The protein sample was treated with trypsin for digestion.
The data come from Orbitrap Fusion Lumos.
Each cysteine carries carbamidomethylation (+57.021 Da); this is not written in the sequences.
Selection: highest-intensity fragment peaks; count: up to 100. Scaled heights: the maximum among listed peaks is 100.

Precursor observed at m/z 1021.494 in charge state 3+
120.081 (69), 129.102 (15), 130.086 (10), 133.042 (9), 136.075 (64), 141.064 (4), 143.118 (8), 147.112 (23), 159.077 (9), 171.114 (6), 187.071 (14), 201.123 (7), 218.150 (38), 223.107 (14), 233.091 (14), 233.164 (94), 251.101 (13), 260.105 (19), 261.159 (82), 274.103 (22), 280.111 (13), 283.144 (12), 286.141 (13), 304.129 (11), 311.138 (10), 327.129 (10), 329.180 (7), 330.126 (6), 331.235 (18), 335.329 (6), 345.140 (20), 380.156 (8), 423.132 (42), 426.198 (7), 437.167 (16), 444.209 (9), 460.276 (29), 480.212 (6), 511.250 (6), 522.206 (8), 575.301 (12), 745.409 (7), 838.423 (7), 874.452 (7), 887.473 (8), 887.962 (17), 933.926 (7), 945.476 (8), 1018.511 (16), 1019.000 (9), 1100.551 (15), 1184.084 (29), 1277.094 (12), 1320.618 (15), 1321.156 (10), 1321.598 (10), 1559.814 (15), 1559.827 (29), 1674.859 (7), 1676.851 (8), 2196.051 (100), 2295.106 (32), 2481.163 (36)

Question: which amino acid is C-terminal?
Lysine (K).

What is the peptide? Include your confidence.
* LFYSADAVCFDVDSTVIREEGIDELAK [99%]

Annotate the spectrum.
120.081: imm. F, 129.102: y1-H2O, 130.086: y1-NH3, 133.042: imm. C(cam), 136.075: imm. Y, 141.064: int SA-H2O, 143.118: int AV-CO, 147.112: y1, 159.077: int SA, 171.114: int AV, 187.071: int AD, 201.123: y2-NH3, 218.150: y2, 223.107: int YS-CO, 233.091: int YS-H2O, 233.164: a2, 251.101: int YS, 260.105: int VC, 261.159: b2, 274.103: int SAD, 283.144: int FY-CO, 286.141: int DAV, 311.138: int FY, 331.235: y3, 345.140: int SADA, 423.132: int CFD, 437.167: int YSAD, 460.276: y4, 511.250: b4, 575.301: y5, 745.409: y7, 874.452: y8, 887.473: y16 2+, 1018.511: y18 2+, 1559.827: y14, 1674.859: y15, 2196.051: y19, 2295.106: y20, 2481.163: y22

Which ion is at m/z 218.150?
mz=218.150; ion=y2; description=the last 2 residues (AK), charge 1+

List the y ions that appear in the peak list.
y1, y2, y3, y4, y5, y7, y8, y14, y15, y16, y18, y19, y20 and y22.